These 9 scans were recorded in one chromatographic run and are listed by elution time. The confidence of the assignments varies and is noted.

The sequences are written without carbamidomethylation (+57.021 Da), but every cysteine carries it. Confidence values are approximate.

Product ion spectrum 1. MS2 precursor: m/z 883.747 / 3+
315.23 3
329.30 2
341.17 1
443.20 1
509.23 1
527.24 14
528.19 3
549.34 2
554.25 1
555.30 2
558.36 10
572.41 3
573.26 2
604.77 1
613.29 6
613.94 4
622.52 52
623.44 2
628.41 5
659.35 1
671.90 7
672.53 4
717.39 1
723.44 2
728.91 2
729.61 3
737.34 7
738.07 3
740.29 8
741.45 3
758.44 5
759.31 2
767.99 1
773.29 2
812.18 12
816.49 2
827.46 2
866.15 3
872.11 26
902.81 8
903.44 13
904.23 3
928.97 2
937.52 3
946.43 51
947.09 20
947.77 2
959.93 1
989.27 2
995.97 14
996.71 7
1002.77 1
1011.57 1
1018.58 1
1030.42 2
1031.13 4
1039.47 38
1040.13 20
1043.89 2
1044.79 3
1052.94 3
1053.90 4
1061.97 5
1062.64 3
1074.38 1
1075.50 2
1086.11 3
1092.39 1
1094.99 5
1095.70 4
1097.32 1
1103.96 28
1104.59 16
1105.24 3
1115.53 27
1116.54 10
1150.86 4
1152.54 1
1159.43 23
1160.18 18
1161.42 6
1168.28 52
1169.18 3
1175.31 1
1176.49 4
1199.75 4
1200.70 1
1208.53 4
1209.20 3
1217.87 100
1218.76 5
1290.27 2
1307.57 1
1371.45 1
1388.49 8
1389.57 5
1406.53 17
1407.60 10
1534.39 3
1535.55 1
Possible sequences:
* SQVQESVSN[Deamidated]DTMVKPDSSTTPTPGR - 95%
Matched peaks: 315.23 b(3)+, 527.24 y(5)+, 528.19 y(5)+ M+1, 572.41 b(5)+, 622.52 y(12)++, 628.41 y(6)+, 671.90 y(13)++, 737.34 y(14)++, 740.29 b(7)-H2O+, 741.45 b(7)-H2O+ M+1, 758.44 b(7)+, 759.31 b(7)+ M+1, 812.18 y(23)+++, 902.81 y(17)++, 903.44 y(9)+, 946.43 y(18)++, 995.97 y(19)++, 1039.47 y(20)++, 1061.97 b(20)++, 1075.50 b(10)+, 1103.96 y(21)++, 1115.53 y(11)+, 1116.54 y(11)+ M+1, 1168.28 y(22)++, 1176.49 b(11)+, 1217.87 y(23)++, 1307.57 b(12)+, 1388.49 b(13)-H2O+, 1406.53 b(13)+, 1407.60 b(13)+ M+1

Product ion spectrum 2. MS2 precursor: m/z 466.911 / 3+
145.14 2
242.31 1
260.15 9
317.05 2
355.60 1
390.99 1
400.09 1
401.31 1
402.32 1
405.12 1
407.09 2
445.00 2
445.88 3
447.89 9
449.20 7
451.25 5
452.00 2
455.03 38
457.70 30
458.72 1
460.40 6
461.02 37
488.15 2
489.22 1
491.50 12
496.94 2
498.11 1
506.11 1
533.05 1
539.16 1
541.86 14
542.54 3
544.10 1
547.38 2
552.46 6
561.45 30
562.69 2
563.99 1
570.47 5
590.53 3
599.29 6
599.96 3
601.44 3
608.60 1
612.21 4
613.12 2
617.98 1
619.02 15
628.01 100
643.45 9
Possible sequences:
* GSGDTGSVHLVELK - 99%
Matched peaks: 145.14 b(2)+, 260.15 y(2)+, 317.05 b(4)+, 461.02 prec-H2O+++, 488.15 y(4)+, 491.50 y(9)++, 541.86 y(10)++, 561.45 b(12)-H2O++, 570.47 b(12)++, 599.29 y(11)++, 601.44 y(5)+, 619.02 y(12)-H2O++, 628.01 y(12)++

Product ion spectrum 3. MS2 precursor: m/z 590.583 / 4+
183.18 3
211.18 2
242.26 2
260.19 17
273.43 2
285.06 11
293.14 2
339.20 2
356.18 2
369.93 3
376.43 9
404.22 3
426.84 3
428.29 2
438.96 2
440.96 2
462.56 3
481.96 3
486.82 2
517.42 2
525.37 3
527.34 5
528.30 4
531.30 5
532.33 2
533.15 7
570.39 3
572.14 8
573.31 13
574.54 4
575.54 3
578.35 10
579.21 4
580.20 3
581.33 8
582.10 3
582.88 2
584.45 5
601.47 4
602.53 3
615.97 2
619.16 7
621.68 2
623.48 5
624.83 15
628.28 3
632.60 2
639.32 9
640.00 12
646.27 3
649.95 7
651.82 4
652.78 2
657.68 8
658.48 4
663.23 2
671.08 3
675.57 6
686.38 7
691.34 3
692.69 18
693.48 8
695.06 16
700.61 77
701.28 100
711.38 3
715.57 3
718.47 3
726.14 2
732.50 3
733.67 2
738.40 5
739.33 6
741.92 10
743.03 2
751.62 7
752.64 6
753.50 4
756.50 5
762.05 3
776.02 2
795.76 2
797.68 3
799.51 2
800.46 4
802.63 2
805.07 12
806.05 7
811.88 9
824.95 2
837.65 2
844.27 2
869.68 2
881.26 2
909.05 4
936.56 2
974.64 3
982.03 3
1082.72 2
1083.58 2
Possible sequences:
* HFKPIKPLGSGDTGSVHLVELK - 99%
Matched peaks: 260.19 y(2)+, 285.06 b(2)+, 376.43 b(6)++, 573.31 b(11)-NH3++ or b(11)-H2O++, 601.47 y(5)+, 623.48 b(5)+, 624.83 b(18)+++, 639.32 b(12)++, 692.69 y(20)+++, 738.40 y(6)+, 805.07 y(16)++, 811.88 b(16)++, 1082.72 y(10)+, 1083.58 y(10)+ M+1

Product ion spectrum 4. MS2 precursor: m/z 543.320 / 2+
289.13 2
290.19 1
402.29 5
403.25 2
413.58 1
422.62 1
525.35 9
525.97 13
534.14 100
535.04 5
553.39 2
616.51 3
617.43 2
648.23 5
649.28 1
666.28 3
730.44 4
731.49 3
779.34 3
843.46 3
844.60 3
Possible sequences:
* QLINTLLN[Deamidated]R - 55%
* Q[Deamidated]LINTLLNR - 20%
* QLIN[Deamidated]TLLNR - 15%
The fragments leave the site open.
Matched peaks, taking the likeliest candidate: 290.19 y(2)+, 403.25 y(3)+, 534.14 prec-H2O++, 553.39 b(5)-NH3+

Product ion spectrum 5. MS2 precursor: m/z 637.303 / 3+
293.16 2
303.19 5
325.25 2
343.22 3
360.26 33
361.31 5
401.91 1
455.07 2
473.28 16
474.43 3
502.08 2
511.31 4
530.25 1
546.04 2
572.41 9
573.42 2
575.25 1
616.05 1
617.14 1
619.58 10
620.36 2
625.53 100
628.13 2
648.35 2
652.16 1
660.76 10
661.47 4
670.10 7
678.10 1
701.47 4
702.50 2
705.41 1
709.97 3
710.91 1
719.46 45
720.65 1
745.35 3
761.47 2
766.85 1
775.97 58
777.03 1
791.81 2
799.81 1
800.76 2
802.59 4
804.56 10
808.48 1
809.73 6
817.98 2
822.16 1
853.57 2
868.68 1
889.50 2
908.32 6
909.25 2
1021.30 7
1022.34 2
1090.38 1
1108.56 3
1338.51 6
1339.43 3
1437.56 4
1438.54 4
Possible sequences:
* M[Dioxidation]EPEELM[Oxidation]LSTEVIGQR - 85%
Matched peaks: 293.16 b(2)+, 303.19 y(2)+, 343.22 y(3)-NH3+, 360.26 y(3)+, 361.31 y(3)+ M+1, 473.28 y(4)+, 474.43 y(4)+ M+1, 511.31 b(8)++, 572.41 y(5)+, 573.42 y(5)+ M+1, 660.76 b(11)-H2O++, 670.10 b(11)++, 701.47 y(6)+, 702.50 y(6)+ M+1, 719.46 b(12)++, 775.97 b(13)++, 802.59 y(7)+, 804.56 b(14)++, 809.73 y(14)++, 889.50 y(8)+, 908.32 b(7)+, 909.25 b(7)+ M+1, 1021.30 b(8)+, 1022.34 b(8)+ M+1, 1108.56 b(9)+, 1338.51 b(11)+, 1339.43 b(11)+ M+1, 1437.56 b(12)+

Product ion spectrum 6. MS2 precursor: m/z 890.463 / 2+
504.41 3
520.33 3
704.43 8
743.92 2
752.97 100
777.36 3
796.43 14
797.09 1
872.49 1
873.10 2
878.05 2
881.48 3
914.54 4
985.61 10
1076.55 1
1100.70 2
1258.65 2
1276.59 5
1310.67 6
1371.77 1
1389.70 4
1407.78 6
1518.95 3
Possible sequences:
* GMSPPPLDAPLSIIEKD - 99%
Matched peaks: 504.41 y(4)+, 704.43 y(6)+, 752.97 y(14)++, 777.36 b(8)-H2O+, 796.43 y(15)++, 881.48 prec-H2O++, 914.54 y(8)+, 985.61 y(9)+, 1076.55 b(11)+, 1100.70 y(10)+, 1258.65 b(13)-H2O+, 1276.59 b(13)+, 1310.67 y(12)+, 1371.77 b(14)-H2O+, 1407.78 y(13)+, 1518.95 b(15)+

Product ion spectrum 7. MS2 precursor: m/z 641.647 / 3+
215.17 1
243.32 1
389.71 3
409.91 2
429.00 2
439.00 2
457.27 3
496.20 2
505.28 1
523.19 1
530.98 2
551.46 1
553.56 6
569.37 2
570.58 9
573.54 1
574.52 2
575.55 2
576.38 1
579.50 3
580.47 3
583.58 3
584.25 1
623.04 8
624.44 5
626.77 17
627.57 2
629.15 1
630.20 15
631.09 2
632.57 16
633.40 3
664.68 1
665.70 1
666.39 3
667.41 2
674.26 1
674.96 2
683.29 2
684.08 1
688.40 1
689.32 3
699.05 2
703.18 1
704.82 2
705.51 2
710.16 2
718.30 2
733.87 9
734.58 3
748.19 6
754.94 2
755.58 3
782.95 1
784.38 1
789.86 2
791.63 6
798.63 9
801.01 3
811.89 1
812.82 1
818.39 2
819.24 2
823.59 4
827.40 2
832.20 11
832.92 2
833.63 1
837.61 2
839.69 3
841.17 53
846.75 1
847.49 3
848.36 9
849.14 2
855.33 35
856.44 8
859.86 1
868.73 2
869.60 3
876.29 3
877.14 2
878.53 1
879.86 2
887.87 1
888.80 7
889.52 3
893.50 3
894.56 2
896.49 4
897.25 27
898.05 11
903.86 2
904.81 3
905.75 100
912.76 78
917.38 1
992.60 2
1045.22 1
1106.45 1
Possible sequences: unidentified

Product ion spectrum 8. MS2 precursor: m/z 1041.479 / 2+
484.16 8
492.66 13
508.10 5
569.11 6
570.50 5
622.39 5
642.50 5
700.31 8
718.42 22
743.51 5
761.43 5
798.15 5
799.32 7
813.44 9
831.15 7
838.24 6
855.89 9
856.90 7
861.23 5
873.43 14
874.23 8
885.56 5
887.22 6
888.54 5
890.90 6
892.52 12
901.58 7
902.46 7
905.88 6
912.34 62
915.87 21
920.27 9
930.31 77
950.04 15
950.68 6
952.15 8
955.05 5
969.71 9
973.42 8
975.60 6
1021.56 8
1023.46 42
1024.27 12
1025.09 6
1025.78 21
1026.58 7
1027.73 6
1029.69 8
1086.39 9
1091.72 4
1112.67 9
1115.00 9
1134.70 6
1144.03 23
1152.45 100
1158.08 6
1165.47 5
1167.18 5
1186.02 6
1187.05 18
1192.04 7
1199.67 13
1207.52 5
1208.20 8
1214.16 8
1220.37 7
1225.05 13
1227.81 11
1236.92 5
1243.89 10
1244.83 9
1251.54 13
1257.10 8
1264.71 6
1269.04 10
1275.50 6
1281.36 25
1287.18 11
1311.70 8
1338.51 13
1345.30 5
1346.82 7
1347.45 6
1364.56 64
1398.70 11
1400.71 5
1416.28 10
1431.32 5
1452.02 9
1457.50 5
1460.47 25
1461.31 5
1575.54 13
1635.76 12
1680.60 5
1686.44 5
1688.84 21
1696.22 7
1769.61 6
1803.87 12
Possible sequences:
* W[Oxidation]EDDGVLVNSTDLDIDLF - 70%
Matched peaks: 622.39 y(5)+, 700.31 b(6)-H2O+, 813.44 b(7)-H2O+, 831.15 b(7)+, 902.46 a(8)+, 912.34 b(8)-H2O+, 930.31 b(8)+, 1152.45 y(10)+, 1251.54 y(11)+, 1347.45 b(12)+, 1364.56 y(12)+, 1460.47 b(13)+, 1461.31 b(13)+ M+1, 1575.54 b(14)+, 1635.76 y(15)+, 1688.84 b(15)+, 1803.87 b(16)+

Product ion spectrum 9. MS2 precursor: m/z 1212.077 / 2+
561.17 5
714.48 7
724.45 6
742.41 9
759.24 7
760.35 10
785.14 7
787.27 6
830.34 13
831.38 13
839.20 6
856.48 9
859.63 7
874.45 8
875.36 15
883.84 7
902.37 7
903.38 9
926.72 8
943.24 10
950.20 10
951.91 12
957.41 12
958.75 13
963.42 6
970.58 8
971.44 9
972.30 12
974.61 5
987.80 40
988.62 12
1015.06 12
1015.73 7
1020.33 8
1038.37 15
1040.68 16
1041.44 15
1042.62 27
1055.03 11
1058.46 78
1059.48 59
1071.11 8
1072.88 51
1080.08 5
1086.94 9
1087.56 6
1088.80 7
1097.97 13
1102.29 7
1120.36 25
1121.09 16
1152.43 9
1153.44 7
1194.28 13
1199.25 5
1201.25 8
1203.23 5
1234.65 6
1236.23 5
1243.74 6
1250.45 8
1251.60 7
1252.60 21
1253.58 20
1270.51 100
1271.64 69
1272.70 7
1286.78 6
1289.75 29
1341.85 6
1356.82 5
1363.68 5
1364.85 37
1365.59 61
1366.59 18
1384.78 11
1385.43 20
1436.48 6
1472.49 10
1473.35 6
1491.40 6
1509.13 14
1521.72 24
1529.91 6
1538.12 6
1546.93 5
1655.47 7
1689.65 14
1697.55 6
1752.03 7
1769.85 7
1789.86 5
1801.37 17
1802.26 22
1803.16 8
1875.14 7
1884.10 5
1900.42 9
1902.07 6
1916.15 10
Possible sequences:
* DIKWEDDGVLVN[Deamidated]STDLDIDLF - 80%
Matched peaks: 759.24 a(6)+, 787.27 b(6)+, 874.45 a(7)+, 902.37 b(7)+, 1020.33 y(9)-H2O+, 1038.37 y(9)+, 1058.46 b(9)+, 1059.48 b(9)+ M+1, 1072.88 b(19)++, 1097.97 y(19)++, 1234.65 y(11)-H2O+, 1252.60 y(11)+, 1270.51 b(11)+, 1271.64 b(11)+ M+1, 1365.59 y(12)+, 1366.59 y(12)+ M+1, 1385.43 b(12)+, 1472.49 b(13)+, 1473.35 b(13)+ M+1, 1521.72 y(14)+

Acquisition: The sample comes from Arabidopsis thaliana. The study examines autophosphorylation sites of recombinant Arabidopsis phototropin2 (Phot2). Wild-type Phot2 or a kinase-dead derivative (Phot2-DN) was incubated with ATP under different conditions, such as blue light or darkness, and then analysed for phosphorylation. Sample conditions: material: recombinant phototropin2 protein. Proteins were digested with trypsin. These are CID spectra acquired on LTQ Orbitrap. The fragment scans are low resolution (about ±0.5 m/z).